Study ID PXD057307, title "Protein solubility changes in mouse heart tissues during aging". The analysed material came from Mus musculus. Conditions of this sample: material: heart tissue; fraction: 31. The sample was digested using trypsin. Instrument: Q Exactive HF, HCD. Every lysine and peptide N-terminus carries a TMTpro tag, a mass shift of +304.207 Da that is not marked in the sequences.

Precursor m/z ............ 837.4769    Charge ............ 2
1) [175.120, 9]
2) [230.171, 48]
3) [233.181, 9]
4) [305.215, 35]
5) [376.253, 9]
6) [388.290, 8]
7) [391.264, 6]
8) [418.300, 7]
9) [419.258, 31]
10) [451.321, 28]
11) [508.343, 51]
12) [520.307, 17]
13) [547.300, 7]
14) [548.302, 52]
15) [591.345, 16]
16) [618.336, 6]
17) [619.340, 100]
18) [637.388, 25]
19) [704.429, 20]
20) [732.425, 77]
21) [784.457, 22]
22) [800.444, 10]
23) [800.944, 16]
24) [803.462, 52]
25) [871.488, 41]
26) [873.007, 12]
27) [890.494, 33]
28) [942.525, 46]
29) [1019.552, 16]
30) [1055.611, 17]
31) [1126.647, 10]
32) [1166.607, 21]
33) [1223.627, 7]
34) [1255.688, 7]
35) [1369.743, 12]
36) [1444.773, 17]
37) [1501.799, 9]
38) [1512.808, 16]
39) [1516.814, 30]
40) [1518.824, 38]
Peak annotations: y1 451.321, y2 508.343, y3 637.388, y4 784.457, y5 871.488, y6 942.525, y7 1055.611, y8 1126.647, y9 1255.688, b1 419.258, b2 548.302, b3 619.340, b4 732.425, b5 803.462, b6 890.494, b8 1166.607, b9 1223.627, b7-H2O 1019.552, a1 391.264, a2 520.307, a3 591.345, a4 704.429, tag ion 305.215
Top candidate: NEAIASFEGK
Certainty: near certain
Other candidates: none
Modified residues: only the fixed ones
Elemental formula: C62[13C]14H122N14[15N]4O23
Precursor mass error: +6.6 ppm
Share of listed intensity explained: 74%
Backbone bonds with an ion: 9 of 9
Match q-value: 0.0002
Protein match: RUN and FYVE domain-containing protein 1 (Rufy1, Q8BIJ7)
Location: 485-494
Species: Mus musculus